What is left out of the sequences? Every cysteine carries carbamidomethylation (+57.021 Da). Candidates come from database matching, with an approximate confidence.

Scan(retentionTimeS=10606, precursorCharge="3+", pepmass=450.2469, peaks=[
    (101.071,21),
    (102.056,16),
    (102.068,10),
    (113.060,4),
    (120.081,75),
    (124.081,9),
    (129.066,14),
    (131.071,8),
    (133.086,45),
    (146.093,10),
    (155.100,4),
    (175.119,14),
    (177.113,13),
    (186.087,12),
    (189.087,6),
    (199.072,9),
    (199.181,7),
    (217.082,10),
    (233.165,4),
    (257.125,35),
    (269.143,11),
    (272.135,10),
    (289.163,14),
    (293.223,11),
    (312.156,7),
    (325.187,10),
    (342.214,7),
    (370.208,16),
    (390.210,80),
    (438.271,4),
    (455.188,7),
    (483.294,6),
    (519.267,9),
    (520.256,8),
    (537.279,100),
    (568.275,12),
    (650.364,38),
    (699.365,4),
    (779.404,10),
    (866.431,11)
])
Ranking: {"AGQLLSELFTNR": "70%", "AGQLISELFTNR": "25%"}
Precursor neutral mass: 1347.719 Da
Peaks accounted for, assuming the first:
537.279 y4
390.210 y3
120.081 Imm-F
650.364 y5
257.125 b3
101.071 a2
370.208 b4
102.056 Imm-E
175.119 y1
289.163 y2
129.066 b2
186.087 internal-GQ
866.431 y7
269.143 y4 2+
217.082 internal-SE
272.135 y2-NH3
779.404 y6
519.267 y4-H2O
199.072 internal-SE-H2O
520.256 y4-NH3
342.214 a4
189.087 internal-SE-CO
483.294 b5
699.365 b7

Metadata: Sample source (organism): Homo sapiens. Conditions of this sample: method: Q Exactive, LC-MS/MS. Proteins were subjected to digestion with trypsin. The data were collected using HCD fragmentation.